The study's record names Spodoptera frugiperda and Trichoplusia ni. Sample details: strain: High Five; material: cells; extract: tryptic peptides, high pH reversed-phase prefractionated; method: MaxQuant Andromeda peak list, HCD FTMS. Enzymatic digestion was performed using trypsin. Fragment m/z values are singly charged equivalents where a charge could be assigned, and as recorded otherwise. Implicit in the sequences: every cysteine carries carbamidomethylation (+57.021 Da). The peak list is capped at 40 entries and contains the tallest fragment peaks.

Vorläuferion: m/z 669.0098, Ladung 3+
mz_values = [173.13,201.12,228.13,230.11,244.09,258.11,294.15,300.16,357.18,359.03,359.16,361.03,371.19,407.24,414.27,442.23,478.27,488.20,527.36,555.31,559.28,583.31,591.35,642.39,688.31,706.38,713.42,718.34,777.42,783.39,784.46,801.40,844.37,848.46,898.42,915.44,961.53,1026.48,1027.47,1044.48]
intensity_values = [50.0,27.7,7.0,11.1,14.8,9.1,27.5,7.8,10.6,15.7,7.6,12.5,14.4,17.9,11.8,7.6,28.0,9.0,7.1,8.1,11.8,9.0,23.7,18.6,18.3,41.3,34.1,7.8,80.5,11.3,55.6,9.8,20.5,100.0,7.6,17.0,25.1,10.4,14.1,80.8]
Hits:
#1 TVTQEELNELAADIALM(+15.99)K, very high, 99%
Modified residues: oxidation on M17; Calculated mass: 2004.0085 Da; Precursor error: -0.5 ppm; Intensity explained: 88%; Backbone bonds with an ion: 13 of 17; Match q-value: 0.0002; Precursor neutral mass: 2004.008 Da
Marked peaks: y2 (294.15), y3 (407.24), y4 (478.27), y5 (591.35), y6 (706.38), y7 (777.42), y8 (848.46), y9 (961.53), b2 (201.12), b5 (559.28), b6 (688.31), b7 (801.40), b8 (915.44), b9 (1044.48), y4-CH4SO (414.27), y5-CH4SO (527.36), y7-CH4SO (713.42), y8-CH4SO (784.46), b7-H2O (783.39), b8-NH3 (898.42), b9-H2O (1026.48), b9-NH3 (1027.47), a2 (173.13), int LN (228.13), int TQ (230.11), int NE (244.09), int QE (258.11), int ADI (300.16), int ELN (357.18), int TQE (359.16), int LAAD (371.19)